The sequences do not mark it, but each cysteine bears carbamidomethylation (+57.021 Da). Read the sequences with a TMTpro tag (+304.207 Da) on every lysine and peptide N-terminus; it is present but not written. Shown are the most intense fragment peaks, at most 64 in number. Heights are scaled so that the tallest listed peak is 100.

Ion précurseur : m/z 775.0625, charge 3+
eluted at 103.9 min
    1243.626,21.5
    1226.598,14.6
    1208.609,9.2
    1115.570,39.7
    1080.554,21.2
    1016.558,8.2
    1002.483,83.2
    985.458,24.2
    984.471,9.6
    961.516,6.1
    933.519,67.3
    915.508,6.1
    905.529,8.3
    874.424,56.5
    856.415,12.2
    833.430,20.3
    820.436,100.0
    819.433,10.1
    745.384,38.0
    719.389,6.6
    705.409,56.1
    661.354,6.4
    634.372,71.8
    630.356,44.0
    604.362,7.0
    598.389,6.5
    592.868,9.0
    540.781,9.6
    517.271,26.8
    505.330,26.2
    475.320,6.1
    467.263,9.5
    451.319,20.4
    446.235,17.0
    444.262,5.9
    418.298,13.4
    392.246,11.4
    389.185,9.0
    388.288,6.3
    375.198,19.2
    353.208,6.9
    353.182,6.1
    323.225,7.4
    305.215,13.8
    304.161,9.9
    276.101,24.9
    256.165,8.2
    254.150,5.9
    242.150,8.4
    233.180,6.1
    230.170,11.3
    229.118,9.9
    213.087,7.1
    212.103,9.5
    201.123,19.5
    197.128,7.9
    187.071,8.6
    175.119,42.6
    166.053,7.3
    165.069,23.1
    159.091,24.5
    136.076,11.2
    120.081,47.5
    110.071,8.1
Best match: SLEADLM[Oxidation]QLQEDLAAAER
Probability correct: 0.99
Modifications: oxidation on M7
Theoretical neutral mass: 2322.1698 Da
Explained intensity: 74%
Backbone bonds with an ion: 17 of 17
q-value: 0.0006
Organism: Homo sapiens
Measured neutral mass: 2322.166 Da
Annotation: 175.119 y1; 187.071 int AD; 201.123 int DL-28; 229.118 int DL; 242.150 int QL; 256.165 int LAA; 276.101 int M[Oxidation]Q; 304.161 y2; 305.215 tag ion; 375.198 y3; 389.185 int LM[Oxidation]Q; 392.246 b1; 446.235 y4; 505.330 b2; 517.271 y5; 630.356 y6; 634.372 b3; 705.409 b4; 745.384 y7; 820.436 b5; 856.415 y8-18; 874.424 y8; 905.529 a6; 915.508 b6-18; 933.519 b6; 984.471 y9-18; 985.458 y9-17; 1002.483 y9; 1016.558 b7-64; 1080.554 b7; 1115.570 y10; 1208.609 b8; 1226.598 y11-17; 1243.626 y11

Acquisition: Derived from Homo sapiens. The protease here was trypsin. Fragmentation by HCD; spectra measured on Orbitrap Exploris 480.